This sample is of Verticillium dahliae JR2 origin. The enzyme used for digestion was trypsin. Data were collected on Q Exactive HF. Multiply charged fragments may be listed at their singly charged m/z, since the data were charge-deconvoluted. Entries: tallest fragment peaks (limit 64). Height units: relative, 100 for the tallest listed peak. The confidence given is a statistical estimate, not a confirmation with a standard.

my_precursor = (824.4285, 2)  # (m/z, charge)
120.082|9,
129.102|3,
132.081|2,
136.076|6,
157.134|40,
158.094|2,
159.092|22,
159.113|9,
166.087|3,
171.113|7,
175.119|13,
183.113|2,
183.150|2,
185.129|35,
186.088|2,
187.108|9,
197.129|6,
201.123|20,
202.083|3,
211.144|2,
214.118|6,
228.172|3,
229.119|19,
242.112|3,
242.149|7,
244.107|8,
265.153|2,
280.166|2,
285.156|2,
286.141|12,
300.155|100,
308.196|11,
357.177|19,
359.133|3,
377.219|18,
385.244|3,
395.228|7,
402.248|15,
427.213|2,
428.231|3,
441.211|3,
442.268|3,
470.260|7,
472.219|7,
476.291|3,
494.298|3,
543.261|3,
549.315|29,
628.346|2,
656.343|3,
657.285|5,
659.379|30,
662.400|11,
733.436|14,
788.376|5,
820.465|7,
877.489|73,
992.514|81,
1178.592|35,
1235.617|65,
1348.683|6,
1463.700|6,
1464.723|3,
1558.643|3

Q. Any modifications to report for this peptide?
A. No, nothing to report.

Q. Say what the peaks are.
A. 175.119 y1+; 402.248 y4+; 549.315 y5+; 662.400 y6+; 733.436 y7+; 820.465 y8+; 877.489 y9+; 992.514 y10+; 1178.592 y11+; 1235.617 y12+; 1348.683 y13+; 185.129 b2+; 300.155 b3+; 470.260 b5+; 656.343 b6+; 158.094 y1-NH3+; 395.228 b4-H2O+; 157.134 a2+; 442.268 a5+; 628.346 a6+; 171.113 internal LG; 201.123 internal LD-CO; 229.119 internal LD; 244.107 internal GW; 286.141 internal DLG; 359.133 internal GWD; 472.219 internal DLGW; 120.082 immonium F; 159.092 immonium W

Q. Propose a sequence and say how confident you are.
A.
1. ALDLGWDGSAIFGGIR: 0.99

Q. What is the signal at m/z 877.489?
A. The ion y9+ gives the peak at m/z 877.489; it corresponds to the last 9 residues (GSAIFGGIR), charge 1+.

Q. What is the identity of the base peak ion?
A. Peak m/z 300.155 -> b3+: the first 3 residues (ALD), charge 1+.

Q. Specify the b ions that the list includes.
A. b2, b3, b5 and b6.

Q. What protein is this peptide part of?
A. Thioredoxin domain-containing protein (BJF96_g6968, A0A2J8BYL0), residues 134 to 149.